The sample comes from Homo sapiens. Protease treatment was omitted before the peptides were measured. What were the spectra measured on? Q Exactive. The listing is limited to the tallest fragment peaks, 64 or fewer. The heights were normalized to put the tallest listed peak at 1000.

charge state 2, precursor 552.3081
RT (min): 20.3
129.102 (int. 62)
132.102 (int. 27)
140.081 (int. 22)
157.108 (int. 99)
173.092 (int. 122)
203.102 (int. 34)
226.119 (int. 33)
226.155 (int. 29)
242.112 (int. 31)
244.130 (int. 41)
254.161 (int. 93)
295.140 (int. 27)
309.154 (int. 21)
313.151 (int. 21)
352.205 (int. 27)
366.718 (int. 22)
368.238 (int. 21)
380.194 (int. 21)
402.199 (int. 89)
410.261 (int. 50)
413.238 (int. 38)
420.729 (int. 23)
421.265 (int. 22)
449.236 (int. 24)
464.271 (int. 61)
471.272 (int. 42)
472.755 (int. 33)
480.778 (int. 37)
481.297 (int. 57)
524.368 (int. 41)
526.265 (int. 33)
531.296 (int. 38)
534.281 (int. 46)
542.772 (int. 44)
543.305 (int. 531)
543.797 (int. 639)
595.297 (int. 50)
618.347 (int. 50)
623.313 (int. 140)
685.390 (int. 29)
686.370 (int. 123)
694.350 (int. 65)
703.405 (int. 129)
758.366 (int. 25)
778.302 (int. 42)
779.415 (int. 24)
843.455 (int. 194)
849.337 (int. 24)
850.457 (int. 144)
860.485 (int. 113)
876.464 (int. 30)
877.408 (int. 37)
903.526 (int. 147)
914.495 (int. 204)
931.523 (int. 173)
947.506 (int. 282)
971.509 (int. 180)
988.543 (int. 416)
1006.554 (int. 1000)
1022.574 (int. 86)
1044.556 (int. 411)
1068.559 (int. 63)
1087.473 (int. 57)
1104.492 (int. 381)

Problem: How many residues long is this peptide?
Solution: A total of 11 residues.

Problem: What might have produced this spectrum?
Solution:
1. RPRAPGPQAGP | 99%

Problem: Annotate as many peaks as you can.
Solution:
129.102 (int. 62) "unassigned"
132.102 (int. 27) "unassigned"
140.081 (int. 22) "unassigned"
157.108 (int. 99) "unassigned"
173.092 (int. 122) "y2"
203.102 (int. 34) "unassigned"
226.119 (int. 33) "y3-H2O"
226.155 (int. 29) "unassigned"
242.112 (int. 31) "unassigned"
244.130 (int. 41) "y3"
254.161 (int. 93) "b2"
295.140 (int. 27) "unassigned"
309.154 (int. 21) "unassigned"
313.151 (int. 21) "unassigned"
352.205 (int. 27) "unassigned"
366.718 (int. 22) "b7^2"
368.238 (int. 21) "unassigned"
380.194 (int. 21) "int. PGPQ"
402.199 (int. 89) "unassigned"
410.261 (int. 50) "b3"
413.238 (int. 38) "unassigned"
420.729 (int. 23) "unassigned"
421.265 (int. 22) "unassigned"
449.236 (int. 24) "unassigned"
464.271 (int. 61) "b4-NH3"
471.272 (int. 42) "unassigned"
472.755 (int. 33) "unassigned"
480.778 (int. 37) "unassigned"
481.297 (int. 57) "b4"
524.368 (int. 41) "unassigned"
526.265 (int. 33) "y6"
531.296 (int. 38) "unassigned"
534.281 (int. 46) "unassigned"
542.772 (int. 44) "unassigned"
543.305 (int. 531) "parent-H2O^2"
543.797 (int. 639) "parent-NH3^2"
595.297 (int. 50) "unassigned"
618.347 (int. 50) "b6-NH3"
623.313 (int. 140) "y7"
685.390 (int. 29) "unassigned"
686.370 (int. 123) "unassigned"
694.350 (int. 65) "y8"
703.405 (int. 129) "unassigned"
758.366 (int. 25) "unassigned"
778.302 (int. 42) "unassigned"
779.415 (int. 24) "unassigned"
843.455 (int. 194) "b8-NH3"
849.337 (int. 24) "unassigned"
850.457 (int. 144) "y9"
860.485 (int. 113) "b8"
876.464 (int. 30) "unassigned"
877.408 (int. 37) "unassigned"
903.526 (int. 147) "a9"
914.495 (int. 204) "b9-NH3"
931.523 (int. 173) "b9"
947.506 (int. 282) "y10"
971.509 (int. 180) "b10-NH3"
988.543 (int. 416) "b10"
1006.554 (int. 1000) "unassigned"
1022.574 (int. 86) "unassigned"
1044.556 (int. 411) "unassigned"
1068.559 (int. 63) "unassigned"
1087.473 (int. 57) "unassigned"
1104.492 (int. 381) "unassigned"

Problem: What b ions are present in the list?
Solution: b2, b3, b4, b7, b8, b9 and b10.

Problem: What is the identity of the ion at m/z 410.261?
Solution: The ion at m/z 410.261 is b3, corresponding to the first 3 residues (RPR), charge 1+.

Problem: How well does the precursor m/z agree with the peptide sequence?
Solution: The calculated value is m/z 552.3071, and the resulting error is +1.9 ppm.

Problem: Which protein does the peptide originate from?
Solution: Wolframin (WFS1, O76024), residues 40 to 50.